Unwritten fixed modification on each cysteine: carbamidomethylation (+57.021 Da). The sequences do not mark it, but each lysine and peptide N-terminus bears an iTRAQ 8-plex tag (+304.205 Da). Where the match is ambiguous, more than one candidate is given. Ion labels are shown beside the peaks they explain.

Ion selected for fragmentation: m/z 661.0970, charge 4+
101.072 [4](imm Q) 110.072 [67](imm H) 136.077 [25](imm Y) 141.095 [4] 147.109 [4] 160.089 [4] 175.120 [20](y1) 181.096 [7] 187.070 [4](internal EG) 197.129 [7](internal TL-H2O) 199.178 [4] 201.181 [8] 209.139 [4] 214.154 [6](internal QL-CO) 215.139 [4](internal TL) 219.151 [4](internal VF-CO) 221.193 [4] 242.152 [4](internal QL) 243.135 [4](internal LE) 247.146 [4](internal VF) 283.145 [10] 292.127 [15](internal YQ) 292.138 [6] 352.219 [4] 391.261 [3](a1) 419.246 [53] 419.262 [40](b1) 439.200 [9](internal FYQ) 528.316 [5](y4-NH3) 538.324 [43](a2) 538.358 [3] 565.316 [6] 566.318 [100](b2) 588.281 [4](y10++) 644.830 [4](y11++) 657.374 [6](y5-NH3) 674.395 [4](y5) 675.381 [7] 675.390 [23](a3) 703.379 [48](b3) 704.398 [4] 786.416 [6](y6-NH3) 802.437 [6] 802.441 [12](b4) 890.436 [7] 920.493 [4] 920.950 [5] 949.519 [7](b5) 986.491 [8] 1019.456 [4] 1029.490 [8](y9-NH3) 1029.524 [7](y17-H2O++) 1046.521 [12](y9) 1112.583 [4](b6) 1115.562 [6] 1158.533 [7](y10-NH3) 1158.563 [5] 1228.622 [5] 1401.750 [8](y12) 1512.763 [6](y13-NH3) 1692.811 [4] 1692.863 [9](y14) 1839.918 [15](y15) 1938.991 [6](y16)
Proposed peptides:
  NFHVFYQLLEGGEEETLRR [firm]
PTMs: only the fixed ones | Formula: C112[13C]7H181N32[15N]O35 | Explained intensity: 75% | Backbone bonds with an ion: 12 of 18 | Organism: Mus musculus | Precursor neutral mass: 2640.359 Da

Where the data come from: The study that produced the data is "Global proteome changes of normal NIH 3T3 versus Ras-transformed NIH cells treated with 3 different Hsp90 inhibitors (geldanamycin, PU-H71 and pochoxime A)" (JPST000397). Sample: Mus musculus. Proteolysis: trypsin. MS used: TripleTOF 5600.